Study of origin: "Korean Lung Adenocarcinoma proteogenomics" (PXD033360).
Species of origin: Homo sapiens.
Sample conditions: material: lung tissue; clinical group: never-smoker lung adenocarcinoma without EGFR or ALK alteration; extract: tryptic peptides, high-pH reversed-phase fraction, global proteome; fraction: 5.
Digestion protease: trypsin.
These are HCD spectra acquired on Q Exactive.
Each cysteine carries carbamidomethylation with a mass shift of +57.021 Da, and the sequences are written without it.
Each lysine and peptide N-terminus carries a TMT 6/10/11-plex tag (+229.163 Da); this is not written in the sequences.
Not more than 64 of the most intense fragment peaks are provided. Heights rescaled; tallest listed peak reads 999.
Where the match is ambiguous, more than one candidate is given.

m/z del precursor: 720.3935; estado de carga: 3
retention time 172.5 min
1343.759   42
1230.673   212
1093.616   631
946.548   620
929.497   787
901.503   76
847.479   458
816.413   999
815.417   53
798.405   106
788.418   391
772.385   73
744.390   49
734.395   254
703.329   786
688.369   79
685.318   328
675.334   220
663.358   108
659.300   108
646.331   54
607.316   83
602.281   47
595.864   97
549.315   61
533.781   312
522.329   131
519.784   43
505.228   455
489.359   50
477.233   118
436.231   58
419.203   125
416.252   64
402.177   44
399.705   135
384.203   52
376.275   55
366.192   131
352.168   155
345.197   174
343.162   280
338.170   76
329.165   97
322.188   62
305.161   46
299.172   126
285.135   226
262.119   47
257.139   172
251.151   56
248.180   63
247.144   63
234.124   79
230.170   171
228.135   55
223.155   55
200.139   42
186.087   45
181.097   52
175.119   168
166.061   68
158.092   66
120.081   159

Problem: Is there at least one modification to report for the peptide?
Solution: No, none to report.

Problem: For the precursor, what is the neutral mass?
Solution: That works out to 2158.159 Da: (m/z − 1.00728) × 3.

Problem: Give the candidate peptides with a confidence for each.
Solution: DCPTIIHFVLANINFR
How sure: high
Runners-up: -

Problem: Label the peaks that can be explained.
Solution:
m/z 175.119: y1
m/z 322.188: y2
m/z 436.231: y3
m/z 549.315: y4
m/z 663.358: y5
m/z 734.395: y6
m/z 847.479: y7
m/z 946.548: y8
m/z 1093.616: y9
m/z 1230.673: y10
m/z 1343.759: y11
m/z 345.197: b1
m/z 505.228: b2
m/z 602.281: b3
m/z 703.329: b4
m/z 816.413: b5
m/z 929.497: b6
m/z 533.781: b7++
m/z 607.316: b8++
m/z 158.092: y1-NH3
m/z 305.161: y2-NH3
m/z 419.203: y3-NH3
m/z 646.331: y5-NH3
m/z 685.318: b4-H2O
m/z 798.405: b5-H2O
m/z 477.233: a2
m/z 675.334: a4
m/z 788.418: a5
m/z 901.503: a6
m/z 186.087: AN internal
m/z 200.139: NI-CO internal
m/z 223.155: IH-CO internal
m/z 228.135: NI internal
m/z 234.124: NF-CO internal
m/z 247.144: FV internal
m/z 251.151: IH internal
m/z 257.139: HF-CO internal
m/z 262.119: NF internal
m/z 285.135: HF internal
m/z 299.172: LAN internal
m/z 384.203: HFV internal
m/z 120.081: immonium F
m/z 230.170: intact tag